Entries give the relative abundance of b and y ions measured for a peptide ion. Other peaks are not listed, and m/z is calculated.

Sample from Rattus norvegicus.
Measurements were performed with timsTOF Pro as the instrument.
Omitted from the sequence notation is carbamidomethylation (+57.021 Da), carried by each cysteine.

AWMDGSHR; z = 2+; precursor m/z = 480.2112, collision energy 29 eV
258.124 44 b2
399.210 30 y3
456.231 38 y4
571.258 68 y5
702.299 100 y6
785.304 17 b7
888.378 12 y7

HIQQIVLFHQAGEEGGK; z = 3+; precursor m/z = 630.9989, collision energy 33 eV
620.352 49 b5
647.299 100 y7
775.358 32 y8
820.923 59 y15^2
832.504 30 b7
872.942 63 b16^2
912.417 23 y9
979.572 49 b8
1116.631 10 b9

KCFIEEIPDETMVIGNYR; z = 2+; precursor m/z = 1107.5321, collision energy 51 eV
289.133 100 b2
436.201 30 b3
452.225 27 y3
509.247 94 y4
549.285 62 b4
622.331 37 y5
678.328 72 b5
721.399 46 y6
807.371 54 b6
920.455 30 b7
953.487 6 y8
1082.530 39 y9
1197.557 8 y10
1294.610 43 y11
1407.694 18 y12
1592.734 21 b13

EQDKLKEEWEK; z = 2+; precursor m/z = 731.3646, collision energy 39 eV
591.277 45 y4
614.314 77 b5
720.320 68 y5
848.415 100 y6
871.452 55 b7
961.499 56 y7
1000.495 68 b8
1186.574 70 b9
1204.621 31 y9

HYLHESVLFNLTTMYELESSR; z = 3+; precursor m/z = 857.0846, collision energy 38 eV
349.183 56 y3
442.211 96 y7^2
490.253 98 b8^2
507.732 81 y8^2
558.255 84 y9^2
563.788 89 b9^2
591.310 70 y5
608.779 100 y10^2
620.809 72 b10^2
677.351 71 b11^2
720.352 58 y6
727.875 54 b12^2
843.919 69 b14^2
866.416 94 b7
883.416 100 y7
989.972 70 b16^2
1014.456 51 y8
1111.035 27 b18^2
1115.504 69 y9
1216.551 58 y10

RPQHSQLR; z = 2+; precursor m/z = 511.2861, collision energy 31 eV
382.220 84 b3
503.294 16 y4
519.279 57 b4
606.311 100 b5
640.353 63 y5
768.411 44 y6
847.453 14 b7
865.464 53 y7

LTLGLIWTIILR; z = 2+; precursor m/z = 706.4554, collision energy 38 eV
385.245 25 b4
498.329 32 b5
514.371 57 y4
615.419 100 y5
797.492 82 b7
801.498 82 y6
914.582 63 y7
1027.666 24 y8
1084.688 58 y9
1197.772 51 y10
1298.819 49 y11

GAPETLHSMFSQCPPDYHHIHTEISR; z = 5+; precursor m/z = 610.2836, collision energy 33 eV
355.161 85 b4
375.235 59 y3
496.767 9 y8^2
565.297 75 y9^2
579.766 100 b11^2
605.325 52 y5
646.828 57 y10^2
704.342 76 y11^2
742.384 32 y6
752.868 40 y12^2
793.384 41 b8
801.395 68 y13^2
855.468 37 y7
881.410 56 y14^2
945.439 48 y15^2
992.527 34 y8
1158.525 44 b11

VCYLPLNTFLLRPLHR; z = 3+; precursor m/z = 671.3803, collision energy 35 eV
260.106 78 b2
423.170 36 b3
536.254 13 b4
633.875 35 y10^2
738.944 100 y12^2
795.486 76 y13^2
877.017 54 y14^2
957.033 24 y15^2

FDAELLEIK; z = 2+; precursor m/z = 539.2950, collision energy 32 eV
260.197 73 y2
263.103 41 b2
334.140 61 b3
389.239 74 y3
502.324 63 y4
615.408 87 y5
744.450 81 y6
815.487 100 y7
930.514 70 y8

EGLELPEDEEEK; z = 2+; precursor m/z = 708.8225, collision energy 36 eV
276.155 7 y2
300.155 14 b3
405.198 8 y3
429.198 28 b4
534.241 5 y4
542.282 15 b5
639.335 2 b6
649.268 3 y5
768.377 3 b7
778.310 12 y6
875.363 100 y7
988.447 19 y8
1117.490 11 y9
1230.574 3 y10
1287.595 3 y11

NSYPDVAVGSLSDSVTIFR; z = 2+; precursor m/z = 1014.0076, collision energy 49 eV
202.082 14 b2
322.187 38 y2
365.146 73 b3
435.271 27 y3
462.198 29 b4
536.319 42 y4
577.225 33 b5
635.388 41 y5
676.294 57 b6
722.420 40 y6
747.331 47 b7
837.446 23 y7
846.399 30 b8
903.421 20 b9
924.479 33 y8
990.453 11 b10
1037.563 22 y9
1124.595 43 y10
1181.616 100 y11
1190.569 11 b12
1280.684 78 y12
1305.596 18 b13
1351.722 37 y13
1450.790 26 y14
1491.696 18 b15
1662.870 23 y16